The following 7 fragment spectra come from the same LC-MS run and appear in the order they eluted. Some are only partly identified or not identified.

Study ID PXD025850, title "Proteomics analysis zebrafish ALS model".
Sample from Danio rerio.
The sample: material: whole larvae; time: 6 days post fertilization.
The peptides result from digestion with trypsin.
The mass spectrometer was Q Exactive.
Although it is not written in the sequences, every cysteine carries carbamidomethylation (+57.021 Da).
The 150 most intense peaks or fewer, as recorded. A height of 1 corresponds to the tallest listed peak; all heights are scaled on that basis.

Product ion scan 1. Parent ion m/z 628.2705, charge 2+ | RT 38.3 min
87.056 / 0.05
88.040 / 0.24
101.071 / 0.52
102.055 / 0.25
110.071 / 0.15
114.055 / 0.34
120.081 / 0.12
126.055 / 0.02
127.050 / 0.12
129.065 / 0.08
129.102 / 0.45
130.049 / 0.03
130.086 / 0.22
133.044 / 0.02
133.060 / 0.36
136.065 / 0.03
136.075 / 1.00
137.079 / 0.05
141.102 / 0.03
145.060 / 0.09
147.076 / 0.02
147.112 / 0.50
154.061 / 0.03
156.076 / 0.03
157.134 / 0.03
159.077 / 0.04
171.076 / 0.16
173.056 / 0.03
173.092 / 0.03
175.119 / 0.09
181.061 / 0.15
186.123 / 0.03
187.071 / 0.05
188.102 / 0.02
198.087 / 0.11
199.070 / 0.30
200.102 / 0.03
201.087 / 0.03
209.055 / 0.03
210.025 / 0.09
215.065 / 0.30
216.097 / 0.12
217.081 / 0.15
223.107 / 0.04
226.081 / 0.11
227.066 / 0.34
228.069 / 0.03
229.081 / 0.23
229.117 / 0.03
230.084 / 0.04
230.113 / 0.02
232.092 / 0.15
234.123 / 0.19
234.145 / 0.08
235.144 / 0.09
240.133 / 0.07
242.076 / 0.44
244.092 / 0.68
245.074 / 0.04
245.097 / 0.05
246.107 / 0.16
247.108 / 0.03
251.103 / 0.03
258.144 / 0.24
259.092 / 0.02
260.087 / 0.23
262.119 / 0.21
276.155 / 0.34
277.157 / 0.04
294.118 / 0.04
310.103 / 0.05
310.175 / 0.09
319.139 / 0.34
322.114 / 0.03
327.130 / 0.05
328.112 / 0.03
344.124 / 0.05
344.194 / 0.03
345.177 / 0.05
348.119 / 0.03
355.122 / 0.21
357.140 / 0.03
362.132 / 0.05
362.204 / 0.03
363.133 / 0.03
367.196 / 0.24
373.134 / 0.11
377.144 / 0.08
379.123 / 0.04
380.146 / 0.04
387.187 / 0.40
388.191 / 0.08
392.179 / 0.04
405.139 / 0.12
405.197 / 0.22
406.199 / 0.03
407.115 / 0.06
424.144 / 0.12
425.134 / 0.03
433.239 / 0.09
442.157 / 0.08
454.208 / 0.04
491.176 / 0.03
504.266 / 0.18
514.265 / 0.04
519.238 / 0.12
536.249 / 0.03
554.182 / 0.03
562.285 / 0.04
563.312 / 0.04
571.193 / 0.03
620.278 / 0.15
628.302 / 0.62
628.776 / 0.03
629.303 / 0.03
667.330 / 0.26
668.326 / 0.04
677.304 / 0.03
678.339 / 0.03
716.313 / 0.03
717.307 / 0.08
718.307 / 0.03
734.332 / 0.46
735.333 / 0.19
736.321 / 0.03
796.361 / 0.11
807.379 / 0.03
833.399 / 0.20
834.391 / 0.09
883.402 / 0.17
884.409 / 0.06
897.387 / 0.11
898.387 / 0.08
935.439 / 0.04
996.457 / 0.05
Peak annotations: 147.112 y1, 276.155 y2, 405.197 y3, 504.266 y4, 667.330 y5, 883.402 y7, 245.074 b2, 373.134 b3, 129.102 y1-H2O, 130.086 y1-NH3, 258.144 y2-H2O, 387.187 y3-H2O, 227.066 b2-H2O, 355.122 b3-H2O, 442.157 b4-H2O, 571.193 b5-H2O, 102.055 a1, 217.081 a2, 362.132 int(SEY-H2O), 380.146 int(SEY), 392.179 int(EYV), 88.040 immonium D, 101.071 immonium Q, 136.075 immonium Y, 137.079 immonium Y 13C, 228.069 b2-H2O 13C, 277.157 y2 13C, 388.191 y3-H2O 13C, 406.199 y3 13C, 884.409 y7 13C
Sequence: EDQSEYVEEK
Conf.: 99%
Neutral mass: 1254.526 Da

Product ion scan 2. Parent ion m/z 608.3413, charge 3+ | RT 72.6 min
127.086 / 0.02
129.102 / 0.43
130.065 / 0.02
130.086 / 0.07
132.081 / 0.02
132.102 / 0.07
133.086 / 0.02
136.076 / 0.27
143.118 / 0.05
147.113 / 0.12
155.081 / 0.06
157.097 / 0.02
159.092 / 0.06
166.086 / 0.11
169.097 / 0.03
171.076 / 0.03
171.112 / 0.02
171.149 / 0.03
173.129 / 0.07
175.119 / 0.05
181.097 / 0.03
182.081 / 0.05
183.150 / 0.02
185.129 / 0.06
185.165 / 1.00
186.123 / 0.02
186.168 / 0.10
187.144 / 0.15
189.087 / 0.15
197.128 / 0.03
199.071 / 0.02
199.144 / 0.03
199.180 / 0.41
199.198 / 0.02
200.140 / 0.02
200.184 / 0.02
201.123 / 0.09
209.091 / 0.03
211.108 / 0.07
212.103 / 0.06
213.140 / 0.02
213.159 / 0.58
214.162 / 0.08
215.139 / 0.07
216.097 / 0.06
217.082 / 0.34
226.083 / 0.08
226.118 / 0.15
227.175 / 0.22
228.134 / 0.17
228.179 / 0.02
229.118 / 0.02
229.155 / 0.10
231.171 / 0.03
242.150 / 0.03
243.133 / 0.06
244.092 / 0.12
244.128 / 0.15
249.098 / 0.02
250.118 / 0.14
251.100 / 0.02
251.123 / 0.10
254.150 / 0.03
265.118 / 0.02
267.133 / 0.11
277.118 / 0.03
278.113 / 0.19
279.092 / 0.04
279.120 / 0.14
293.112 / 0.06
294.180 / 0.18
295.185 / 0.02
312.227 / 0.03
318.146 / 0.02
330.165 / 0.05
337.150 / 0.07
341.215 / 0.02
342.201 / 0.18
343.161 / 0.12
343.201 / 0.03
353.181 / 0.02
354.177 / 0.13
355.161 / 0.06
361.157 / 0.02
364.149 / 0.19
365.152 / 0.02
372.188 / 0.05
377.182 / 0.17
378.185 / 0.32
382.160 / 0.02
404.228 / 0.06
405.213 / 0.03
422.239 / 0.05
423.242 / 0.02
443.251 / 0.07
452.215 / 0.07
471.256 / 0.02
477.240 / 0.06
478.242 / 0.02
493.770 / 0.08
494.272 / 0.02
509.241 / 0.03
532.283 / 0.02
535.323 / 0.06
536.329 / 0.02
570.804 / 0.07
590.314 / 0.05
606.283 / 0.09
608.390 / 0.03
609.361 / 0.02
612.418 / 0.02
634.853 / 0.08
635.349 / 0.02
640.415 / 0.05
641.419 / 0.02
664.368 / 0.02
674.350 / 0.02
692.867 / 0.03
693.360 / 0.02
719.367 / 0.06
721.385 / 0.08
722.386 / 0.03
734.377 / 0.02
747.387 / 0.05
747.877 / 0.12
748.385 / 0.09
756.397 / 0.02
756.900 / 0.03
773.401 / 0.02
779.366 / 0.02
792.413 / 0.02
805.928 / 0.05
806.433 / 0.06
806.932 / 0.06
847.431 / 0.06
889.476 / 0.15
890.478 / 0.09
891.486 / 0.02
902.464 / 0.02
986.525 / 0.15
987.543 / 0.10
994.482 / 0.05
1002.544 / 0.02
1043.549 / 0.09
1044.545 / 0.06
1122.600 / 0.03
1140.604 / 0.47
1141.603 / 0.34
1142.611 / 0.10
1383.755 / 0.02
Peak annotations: 147.113 y1, 294.180 y2, 422.239 y3, 535.323 y4, 664.368 y5, 721.385 y6, 889.476 y8, 986.525 y9, 493.770 y9++, 1043.549 y10, 1140.604 y11, 570.804 y11++, 634.853 y12++, 756.397 y14++, 805.928 y15++, 213.159 b2, 312.227 b3, 129.102 y1-H2O, 130.086 y1-NH3, 404.228 y3-H2O, 405.213 y3-NH3, 1122.600 y11-H2O, 747.387 y14-H2O++, 747.877 y14-NH3++, 1383.755 b14-H2O, 756.900 b15-NH3++, 185.165 a2, 226.118 int(PAG), 341.215 int(LVQ), 343.161 int(VQD), 355.161 int(PAGE), 372.188 int(QDK), 452.215 int(PPAGE), 471.256 int(VQDK), 186.168 a2 13C, 214.162 b2 13C, 295.185 y2 13C, 423.242 y3 13C, 494.272 y9++ 13C, 536.329 y4 13C, 635.349 y12++ 13C, 722.386 y6 13C, 748.385 y14-NH3++ 13C, 806.433 y15++ 13C, 806.932 y15++ 13C2, 890.478 y8 13C, 891.486 y8 13C2, 1044.545 y10 13C, 1141.603 y11 13C, 1142.611 y11 13C2
Sequence: VLVQDKPGPPAGEIQFK
Conf.: 99%
Neutral mass: 1822.002 Da

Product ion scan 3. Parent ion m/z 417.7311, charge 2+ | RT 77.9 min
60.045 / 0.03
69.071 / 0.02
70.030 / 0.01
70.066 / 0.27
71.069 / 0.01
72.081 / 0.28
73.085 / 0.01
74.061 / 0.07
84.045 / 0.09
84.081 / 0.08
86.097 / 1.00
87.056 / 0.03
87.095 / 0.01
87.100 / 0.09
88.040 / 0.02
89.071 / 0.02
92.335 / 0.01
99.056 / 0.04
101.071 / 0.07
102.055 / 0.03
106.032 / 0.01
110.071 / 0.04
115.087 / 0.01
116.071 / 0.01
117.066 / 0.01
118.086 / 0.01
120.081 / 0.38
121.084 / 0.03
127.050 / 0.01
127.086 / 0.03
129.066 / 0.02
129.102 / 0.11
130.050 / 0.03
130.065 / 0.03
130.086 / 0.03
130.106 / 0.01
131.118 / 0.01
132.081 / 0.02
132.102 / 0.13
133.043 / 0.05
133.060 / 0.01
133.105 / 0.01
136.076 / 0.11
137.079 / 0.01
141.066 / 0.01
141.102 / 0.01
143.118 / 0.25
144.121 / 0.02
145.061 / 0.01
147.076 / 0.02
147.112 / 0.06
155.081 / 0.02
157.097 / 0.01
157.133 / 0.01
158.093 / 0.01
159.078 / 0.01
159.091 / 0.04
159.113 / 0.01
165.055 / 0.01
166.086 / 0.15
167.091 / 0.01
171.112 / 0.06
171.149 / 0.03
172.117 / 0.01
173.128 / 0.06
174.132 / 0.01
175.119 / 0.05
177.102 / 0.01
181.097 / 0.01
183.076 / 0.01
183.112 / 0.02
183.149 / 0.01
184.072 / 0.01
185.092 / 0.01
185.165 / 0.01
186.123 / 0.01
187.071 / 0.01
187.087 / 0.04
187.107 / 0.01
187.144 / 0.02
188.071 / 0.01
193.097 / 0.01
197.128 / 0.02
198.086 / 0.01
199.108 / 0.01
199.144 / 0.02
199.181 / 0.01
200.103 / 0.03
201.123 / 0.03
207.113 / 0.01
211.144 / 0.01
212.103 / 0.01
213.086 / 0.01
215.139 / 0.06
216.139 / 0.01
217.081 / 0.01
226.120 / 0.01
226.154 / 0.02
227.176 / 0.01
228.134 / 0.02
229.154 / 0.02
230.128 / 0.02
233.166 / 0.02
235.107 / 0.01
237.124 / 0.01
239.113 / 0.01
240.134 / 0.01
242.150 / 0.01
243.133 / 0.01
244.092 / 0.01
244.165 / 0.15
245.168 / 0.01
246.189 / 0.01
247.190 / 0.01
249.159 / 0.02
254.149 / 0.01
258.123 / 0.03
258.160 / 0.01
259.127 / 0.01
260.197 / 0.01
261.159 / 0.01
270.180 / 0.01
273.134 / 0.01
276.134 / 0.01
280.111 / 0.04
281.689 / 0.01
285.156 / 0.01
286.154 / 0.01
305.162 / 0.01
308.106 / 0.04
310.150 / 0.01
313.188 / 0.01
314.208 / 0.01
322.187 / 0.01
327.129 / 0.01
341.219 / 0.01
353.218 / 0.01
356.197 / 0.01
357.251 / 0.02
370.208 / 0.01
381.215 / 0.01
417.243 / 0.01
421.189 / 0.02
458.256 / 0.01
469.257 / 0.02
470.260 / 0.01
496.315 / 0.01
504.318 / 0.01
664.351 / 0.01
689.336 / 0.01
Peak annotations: 147.112 y1, 244.165 y2, 357.251 y3, 504.318 y4, 664.351 y5, 171.112 b2, 129.102 y1-H2O, 130.086 y1-NH3, 226.154 y2-H2O, 143.118 a2, 183.149 int(LP-CO), 211.144 int(LP), 233.166 int(FL-CO), 261.159 int(FL), 280.111 int(CF-CO), 308.106 int(CF), 421.189 int(LCF), 70.066 immonium P, 84.081 immonium K-NH3, 86.097 immonium L/I, 120.081 immonium F, 133.043 immonium C(cam), 71.069 immonium P 13C, 87.100 immonium L/I 13C, 121.084 immonium F 13C, 144.121 a2 13C, 172.117 b2 13C, 245.168 y2 13C
Sequence: GLCFLPK
Conf.: 95%
Neutral mass: 833.448 Da

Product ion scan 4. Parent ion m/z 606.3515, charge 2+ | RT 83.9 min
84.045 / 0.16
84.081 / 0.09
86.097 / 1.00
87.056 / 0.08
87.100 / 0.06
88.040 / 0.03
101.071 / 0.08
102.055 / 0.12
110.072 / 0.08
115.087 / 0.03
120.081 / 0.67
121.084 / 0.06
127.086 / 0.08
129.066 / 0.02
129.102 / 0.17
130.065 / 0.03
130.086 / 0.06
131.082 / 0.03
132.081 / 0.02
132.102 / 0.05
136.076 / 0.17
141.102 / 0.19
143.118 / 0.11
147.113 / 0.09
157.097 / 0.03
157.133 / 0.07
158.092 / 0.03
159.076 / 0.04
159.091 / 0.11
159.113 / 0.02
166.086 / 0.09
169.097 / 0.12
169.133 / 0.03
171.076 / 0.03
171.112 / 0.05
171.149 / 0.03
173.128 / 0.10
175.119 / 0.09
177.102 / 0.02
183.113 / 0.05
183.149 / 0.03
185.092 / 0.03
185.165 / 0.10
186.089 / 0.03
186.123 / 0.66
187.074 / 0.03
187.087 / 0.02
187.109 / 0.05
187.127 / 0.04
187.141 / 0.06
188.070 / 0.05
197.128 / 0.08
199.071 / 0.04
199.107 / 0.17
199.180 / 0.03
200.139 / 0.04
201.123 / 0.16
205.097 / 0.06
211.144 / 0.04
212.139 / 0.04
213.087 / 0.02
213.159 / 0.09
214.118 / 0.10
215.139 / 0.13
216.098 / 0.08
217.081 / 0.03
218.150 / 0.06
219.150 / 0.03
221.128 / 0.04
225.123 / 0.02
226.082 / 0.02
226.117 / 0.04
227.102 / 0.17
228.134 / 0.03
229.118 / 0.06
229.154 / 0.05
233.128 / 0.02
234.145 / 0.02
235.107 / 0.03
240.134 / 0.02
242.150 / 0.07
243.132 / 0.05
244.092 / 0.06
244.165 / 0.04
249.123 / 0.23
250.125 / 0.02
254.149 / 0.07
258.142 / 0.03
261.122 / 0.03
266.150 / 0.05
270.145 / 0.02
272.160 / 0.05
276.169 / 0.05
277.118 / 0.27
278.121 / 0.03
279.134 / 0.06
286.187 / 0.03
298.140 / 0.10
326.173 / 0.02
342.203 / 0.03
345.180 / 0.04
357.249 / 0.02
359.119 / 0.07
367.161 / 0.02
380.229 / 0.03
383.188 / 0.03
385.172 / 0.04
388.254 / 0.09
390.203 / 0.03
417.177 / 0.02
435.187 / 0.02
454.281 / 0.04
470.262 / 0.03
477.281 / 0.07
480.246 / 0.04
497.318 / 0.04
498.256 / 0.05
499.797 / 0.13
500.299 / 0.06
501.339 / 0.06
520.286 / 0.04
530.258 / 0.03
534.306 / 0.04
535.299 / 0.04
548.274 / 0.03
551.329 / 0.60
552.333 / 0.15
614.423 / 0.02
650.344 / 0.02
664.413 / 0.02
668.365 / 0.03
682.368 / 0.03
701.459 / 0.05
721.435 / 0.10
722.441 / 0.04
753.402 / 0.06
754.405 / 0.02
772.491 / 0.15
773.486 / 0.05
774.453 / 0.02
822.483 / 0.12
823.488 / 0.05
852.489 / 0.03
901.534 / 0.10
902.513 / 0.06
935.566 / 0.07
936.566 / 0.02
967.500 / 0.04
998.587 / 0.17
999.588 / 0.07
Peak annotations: 147.113 y1, 218.150 y2, 388.254 y4, 501.339 y5, 614.423 y6, 701.459 y7, 772.491 y8, 901.534 y9, 998.587 y10, 499.797 y10++, 214.118 b2, 129.102 y1-H2O, 130.086 y1-NH3, 200.139 y2-H2O, 201.123 y2-NH3, 87.056 a1, 186.123 a2, 242.150 int(GLA), 254.149 int(ASL-H2O), 272.160 int(ASL), 298.140 int(PEA), 326.173 int(VPE), 385.172 int(PEAS), 498.256 int(PEASL), 84.045 immonium E-H2O, 84.081 immonium K-NH3, 86.097 immonium L/I, 102.055 immonium E, 87.100 immonium L/I 13C, 500.299 y10++ 13C, 999.588 y10 13C
Sequence: NVPEASLIGLAK
Conf.: 99%
Neutral mass: 1210.688 Da

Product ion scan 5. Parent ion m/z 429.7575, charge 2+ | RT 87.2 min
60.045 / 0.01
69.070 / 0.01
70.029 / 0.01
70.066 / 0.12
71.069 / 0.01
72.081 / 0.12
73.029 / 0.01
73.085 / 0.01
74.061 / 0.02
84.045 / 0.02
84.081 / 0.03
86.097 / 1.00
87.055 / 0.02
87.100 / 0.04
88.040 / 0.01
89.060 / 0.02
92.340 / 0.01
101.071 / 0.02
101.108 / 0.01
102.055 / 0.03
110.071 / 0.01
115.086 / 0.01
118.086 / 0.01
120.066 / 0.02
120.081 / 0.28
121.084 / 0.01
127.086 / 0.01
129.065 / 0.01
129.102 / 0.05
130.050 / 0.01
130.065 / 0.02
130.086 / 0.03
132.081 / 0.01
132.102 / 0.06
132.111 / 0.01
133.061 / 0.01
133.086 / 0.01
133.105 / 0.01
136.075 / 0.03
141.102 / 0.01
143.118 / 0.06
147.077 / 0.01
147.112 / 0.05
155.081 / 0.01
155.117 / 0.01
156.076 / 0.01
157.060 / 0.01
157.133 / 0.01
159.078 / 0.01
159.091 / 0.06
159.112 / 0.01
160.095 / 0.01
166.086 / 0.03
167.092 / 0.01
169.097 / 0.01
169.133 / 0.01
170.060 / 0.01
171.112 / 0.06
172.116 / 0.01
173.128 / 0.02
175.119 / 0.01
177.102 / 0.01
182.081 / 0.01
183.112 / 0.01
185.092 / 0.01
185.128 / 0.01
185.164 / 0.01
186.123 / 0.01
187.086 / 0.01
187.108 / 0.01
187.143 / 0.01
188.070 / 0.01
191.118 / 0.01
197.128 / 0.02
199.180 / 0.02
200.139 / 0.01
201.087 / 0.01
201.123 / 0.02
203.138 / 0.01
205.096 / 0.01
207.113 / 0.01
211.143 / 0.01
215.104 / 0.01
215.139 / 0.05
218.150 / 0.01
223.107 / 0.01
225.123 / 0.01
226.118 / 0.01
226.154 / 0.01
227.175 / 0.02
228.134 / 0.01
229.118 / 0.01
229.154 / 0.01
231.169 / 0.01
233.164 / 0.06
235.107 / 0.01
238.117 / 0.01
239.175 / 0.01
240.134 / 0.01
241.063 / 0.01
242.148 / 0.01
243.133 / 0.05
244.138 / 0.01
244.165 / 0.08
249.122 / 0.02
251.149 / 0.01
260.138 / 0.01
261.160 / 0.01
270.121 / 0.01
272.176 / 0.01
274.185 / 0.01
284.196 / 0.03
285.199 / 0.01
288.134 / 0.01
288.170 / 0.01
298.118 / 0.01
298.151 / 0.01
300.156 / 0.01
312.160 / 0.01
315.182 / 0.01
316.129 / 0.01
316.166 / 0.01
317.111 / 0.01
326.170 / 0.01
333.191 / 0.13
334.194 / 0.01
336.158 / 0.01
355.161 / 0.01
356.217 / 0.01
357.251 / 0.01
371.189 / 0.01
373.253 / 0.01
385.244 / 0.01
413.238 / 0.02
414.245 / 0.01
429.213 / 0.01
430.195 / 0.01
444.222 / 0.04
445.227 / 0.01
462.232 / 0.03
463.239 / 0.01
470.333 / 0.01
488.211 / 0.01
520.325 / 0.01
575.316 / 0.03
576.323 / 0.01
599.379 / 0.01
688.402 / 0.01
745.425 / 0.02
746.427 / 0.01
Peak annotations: 147.112 y1, 333.191 y2, 462.232 y3, 575.316 y4, 688.402 y5, 745.425 y6, 171.112 b2, 284.196 b3, 129.102 y1-H2O, 130.086 y1-NH3, 315.182 y2-H2O, 316.166 y2-NH3, 444.222 y3-H2O, 143.118 a2, 199.180 int(LI-CO), 215.139 int(IE-CO), 225.123 int(IE-H2O), 227.175 int(LI), 243.133 int(IE), 288.134 int(EW-CO), 298.118 int(EW-H2O), 316.129 int(EW), 356.217 int(LIE), 413.238 int(GLIE), 429.213 int(IEW), 84.045 immonium E-H2O, 84.081 immonium K-NH3, 86.097 immonium L/I, 101.108 immonium K, 102.055 immonium E, 159.091 immonium W, 87.100 immonium L/I 13C, 160.095 immonium W 13C, 172.116 b2 13C, 244.138 int(IE) 13C, 285.199 b3 13C, 334.194 y2 13C, 414.245 int(GLIE) 13C, 445.227 y3-H2O 13C, 463.239 y3 13C, 576.323 y4 13C, 746.427 y6 13C
Sequence: LGLIEWK
Conf.: 99%
Neutral mass: 857.500 Da

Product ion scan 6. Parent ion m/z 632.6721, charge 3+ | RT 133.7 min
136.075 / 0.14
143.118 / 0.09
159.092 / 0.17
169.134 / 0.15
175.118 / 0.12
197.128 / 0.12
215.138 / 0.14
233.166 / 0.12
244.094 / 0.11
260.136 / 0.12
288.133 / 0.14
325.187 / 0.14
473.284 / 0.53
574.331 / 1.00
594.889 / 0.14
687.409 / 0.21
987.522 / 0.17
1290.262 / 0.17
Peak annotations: 175.118 y1, 473.284 y4, 574.331 y5, 687.409 y6, 987.522 y9, 197.128 int(IT-H2O), 215.138 int(IT), 244.094 int(EN), 288.133 int(TW), 159.092 immonium W
Sequence: FTFITWIGENITGLQR
Conf.: 90%
Neutral mass: 1894.994 Da

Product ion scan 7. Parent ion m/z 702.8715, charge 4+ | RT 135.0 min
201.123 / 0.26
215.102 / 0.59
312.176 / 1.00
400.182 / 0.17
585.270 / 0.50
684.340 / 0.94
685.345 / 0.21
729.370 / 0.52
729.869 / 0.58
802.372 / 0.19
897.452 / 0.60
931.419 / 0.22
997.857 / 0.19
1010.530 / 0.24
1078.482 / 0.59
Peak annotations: 312.176 y2, 585.270 y5, 684.340 y6, 897.452 y8, 1010.530 y9, 201.123 a2, 400.182 int(LGND), 685.345 y6 13C
Sequence: LDPNTPDHLIGLLGNDIINVVASDHR
Conf.: 60%
Could also be: something else (prob. 40%)
Neutral mass: 2807.457 Da